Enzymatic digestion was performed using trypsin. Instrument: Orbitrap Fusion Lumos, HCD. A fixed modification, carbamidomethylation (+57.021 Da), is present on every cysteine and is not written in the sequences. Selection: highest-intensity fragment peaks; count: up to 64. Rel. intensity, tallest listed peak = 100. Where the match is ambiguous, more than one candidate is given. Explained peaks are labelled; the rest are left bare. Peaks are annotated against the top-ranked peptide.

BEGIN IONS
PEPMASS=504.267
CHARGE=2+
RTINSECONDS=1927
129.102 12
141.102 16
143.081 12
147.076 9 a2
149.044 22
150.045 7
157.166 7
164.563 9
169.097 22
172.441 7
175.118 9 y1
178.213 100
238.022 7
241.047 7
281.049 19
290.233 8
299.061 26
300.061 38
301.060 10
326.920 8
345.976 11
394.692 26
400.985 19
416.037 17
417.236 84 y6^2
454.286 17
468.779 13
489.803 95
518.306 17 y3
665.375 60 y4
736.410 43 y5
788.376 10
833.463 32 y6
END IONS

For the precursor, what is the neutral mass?
With 1.00728 as the proton mass, (m/z − 1.00728) × 2 = 1006.519 Da.

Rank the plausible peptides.
SSPAFTK[+114.0429]R [0.99]

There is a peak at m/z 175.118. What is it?
The peak at m/z 175.118 is assigned to y1, which represents the last residue (R), charge 1+.